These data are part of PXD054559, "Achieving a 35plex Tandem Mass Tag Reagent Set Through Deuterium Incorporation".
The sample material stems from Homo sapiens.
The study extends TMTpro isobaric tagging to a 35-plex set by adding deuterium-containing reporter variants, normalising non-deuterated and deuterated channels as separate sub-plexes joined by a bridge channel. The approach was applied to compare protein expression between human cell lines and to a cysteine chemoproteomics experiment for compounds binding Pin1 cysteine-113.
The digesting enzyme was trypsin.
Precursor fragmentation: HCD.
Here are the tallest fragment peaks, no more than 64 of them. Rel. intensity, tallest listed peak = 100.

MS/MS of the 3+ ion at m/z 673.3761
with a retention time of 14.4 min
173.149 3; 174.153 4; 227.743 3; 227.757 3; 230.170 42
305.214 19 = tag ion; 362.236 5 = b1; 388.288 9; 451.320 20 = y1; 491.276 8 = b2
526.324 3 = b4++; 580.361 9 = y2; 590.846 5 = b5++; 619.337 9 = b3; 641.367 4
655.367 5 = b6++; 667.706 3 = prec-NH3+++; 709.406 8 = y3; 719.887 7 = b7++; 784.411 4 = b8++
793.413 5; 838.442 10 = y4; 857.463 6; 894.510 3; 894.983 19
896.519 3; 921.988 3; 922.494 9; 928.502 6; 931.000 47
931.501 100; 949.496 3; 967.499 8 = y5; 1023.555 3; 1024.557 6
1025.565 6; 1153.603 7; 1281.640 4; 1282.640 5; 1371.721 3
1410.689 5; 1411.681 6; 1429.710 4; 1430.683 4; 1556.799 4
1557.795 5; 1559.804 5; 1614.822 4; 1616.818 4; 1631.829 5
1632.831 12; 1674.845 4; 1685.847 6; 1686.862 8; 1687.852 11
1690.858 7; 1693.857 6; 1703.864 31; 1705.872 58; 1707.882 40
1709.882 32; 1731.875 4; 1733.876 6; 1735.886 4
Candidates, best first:
  (tmtpro)-GEQK(tmtpro)EEEEK(tmtpro) | firm
Mods: a TMTpro tag on the N-terminus, a TMTpro tag on K4 and a TMTpro tag on K9 | Calculated mass: 2017.1149 Da | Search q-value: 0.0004 | Protein match: Neurofilament medium polypeptide (NEFM, P07197) | Protein positions: 699-707 | Species: Homo sapiens | Order not fixed by the main ion series: none